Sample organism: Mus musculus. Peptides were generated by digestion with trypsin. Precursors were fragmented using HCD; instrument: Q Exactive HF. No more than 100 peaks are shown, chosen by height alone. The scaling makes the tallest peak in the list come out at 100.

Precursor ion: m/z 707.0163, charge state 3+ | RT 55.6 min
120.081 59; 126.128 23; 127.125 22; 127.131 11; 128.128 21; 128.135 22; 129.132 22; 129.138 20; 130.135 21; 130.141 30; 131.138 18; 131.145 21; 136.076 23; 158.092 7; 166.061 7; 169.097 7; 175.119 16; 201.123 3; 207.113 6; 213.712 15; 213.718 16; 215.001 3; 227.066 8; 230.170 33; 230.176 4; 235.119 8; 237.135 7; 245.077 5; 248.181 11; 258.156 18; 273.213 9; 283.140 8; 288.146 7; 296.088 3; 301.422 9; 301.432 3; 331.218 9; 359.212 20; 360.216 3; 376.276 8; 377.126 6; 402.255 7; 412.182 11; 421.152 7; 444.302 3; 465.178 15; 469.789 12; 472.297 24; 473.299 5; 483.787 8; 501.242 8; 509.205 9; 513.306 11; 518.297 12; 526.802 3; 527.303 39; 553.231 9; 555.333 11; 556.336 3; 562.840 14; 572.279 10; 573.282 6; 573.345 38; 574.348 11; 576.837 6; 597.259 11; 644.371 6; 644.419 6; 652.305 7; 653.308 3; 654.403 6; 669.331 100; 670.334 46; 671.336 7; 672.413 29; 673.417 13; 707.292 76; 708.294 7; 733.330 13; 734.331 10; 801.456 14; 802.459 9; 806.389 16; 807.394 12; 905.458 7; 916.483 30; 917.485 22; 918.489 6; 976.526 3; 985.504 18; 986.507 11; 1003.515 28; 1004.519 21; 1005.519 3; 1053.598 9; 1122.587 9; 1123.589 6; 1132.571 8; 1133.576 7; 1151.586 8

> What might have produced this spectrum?
[+229.1629]-EITVEDSFVHPANEM[+15.9949]R (0.99)

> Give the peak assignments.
[(120.081, "imm F"), (126.128, "reporter"), (127.125, "reporter"), (127.131, "reporter"), (128.128, "reporter"), (128.135, "reporter"), (129.132, "reporter"), (129.138, "reporter"), (130.135, "reporter"), (130.141, "reporter"), (131.138, "reporter"), (131.145, "reporter"), (158.092, "y1-NH3"), (175.119, "y1"), (230.170, "cleaved tag"), (258.156, "y2-CH4SO"), (283.140, "PAN internal"), (331.218, "a1"), (359.212, "b1"), (360.216, "b1 isotope"), (412.182, "PANE internal"), (444.302, "a2"), (472.297, "b2"), (473.299, "b2 isotope"), (501.242, "y4-CH4SO"), (555.333, "b3-H2O"), (556.336, "b3-H2O isotope"), (572.279, "y5-CH4SO"), (573.282, "y5-CH4SO isotope"), (573.345, "b3"), (574.348, "b3 isotope"), (644.419, "a4"), (654.403, "b4-H2O"), (669.331, "y6-CH4SO"), (670.334, "y6-CH4SO isotope"), (671.336, "y6-CH4SO 2nd isotope"), (672.413, "b4"), (673.417, "b4 isotope"), (733.330, "y6"), (734.331, "y6 isotope"), (801.456, "b5"), (802.459, "b5 isotope"), (806.389, "y7-CH4SO"), (807.394, "y7-CH4SO isotope"), (905.458, "y8-CH4SO"), (916.483, "b6"), (917.485, "b6 isotope"), (918.489, "b6 2nd isotope"), (985.504, "b7-H2O"), (986.507, "b7-H2O isotope"), (1003.515, "b7"), (1004.519, "b7 isotope"), (1005.519, "b7 2nd isotope"), (1132.571, "b8-H2O"), (1133.576, "b8-H2O isotope")]